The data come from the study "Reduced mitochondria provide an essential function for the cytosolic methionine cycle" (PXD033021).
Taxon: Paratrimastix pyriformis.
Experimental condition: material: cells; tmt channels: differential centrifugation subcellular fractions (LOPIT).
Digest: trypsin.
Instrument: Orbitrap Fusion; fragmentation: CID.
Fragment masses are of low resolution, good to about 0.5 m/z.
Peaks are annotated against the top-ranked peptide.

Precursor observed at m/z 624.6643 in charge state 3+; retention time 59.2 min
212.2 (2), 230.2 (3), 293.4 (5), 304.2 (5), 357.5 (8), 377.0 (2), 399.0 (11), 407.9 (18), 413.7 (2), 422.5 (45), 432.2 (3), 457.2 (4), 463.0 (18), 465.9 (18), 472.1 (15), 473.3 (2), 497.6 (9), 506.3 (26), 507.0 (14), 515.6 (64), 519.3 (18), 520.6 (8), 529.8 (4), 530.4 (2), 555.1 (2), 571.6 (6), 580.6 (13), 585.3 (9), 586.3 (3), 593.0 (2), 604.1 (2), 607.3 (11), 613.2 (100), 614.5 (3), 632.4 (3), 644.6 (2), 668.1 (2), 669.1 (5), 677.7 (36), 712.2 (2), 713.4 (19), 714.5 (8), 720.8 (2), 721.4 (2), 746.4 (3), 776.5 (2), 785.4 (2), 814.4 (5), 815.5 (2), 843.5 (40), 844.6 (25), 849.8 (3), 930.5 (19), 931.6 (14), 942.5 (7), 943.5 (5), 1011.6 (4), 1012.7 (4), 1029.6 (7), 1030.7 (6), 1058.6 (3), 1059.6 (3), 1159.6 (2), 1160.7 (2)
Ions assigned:
| m/z | ion |
|---|---|
| 304.2 | y2 |
| 407.9 | b5 2+ |
| 422.5 | y7 2+ |
| 432.2 | y3 |
| 465.9 | y8 2+ |
| 506.3 | b7-H2O 2+ |
| 515.6 | b7 2+ |
| 519.3 | y4 |
| 529.8 | y9 2+ |
| 580.6 | y10 2+ |
| 585.3 | b3 |
| 586.3 | b3 isotope |
| 632.4 | y5 |
| 644.6 | y11 2+ |
| 677.7 | b10 2+ |
| 713.4 | b4 |
| 714.5 | b4 isotope |
| 746.4 | y6 |
| 814.4 | b5 |
| 815.5 | b5 isotope |
| 843.5 | y7 |
| 844.6 | y7 isotope |
| 930.5 | y8 |
| 931.6 | y8 isotope |
| 942.5 | b6 |
| 943.5 | b6 isotope |
| 1011.6 | b7-H2O |
| 1029.6 | b7 |
| 1058.6 | y9 |
| 1159.6 | y10 |
| 1160.7 | y10 isotope |
Putative peptide: (+229.16)-NQLQTQSPNISQER [firm]
Monoisotopic mass: 1870.9700 Da; Share of listed intensity explained: 62%; Bond coverage: 10 of 13; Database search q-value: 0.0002; Precursor neutral mass: 1870.971 Da; Order taken from the database: N1-L3, E13-R14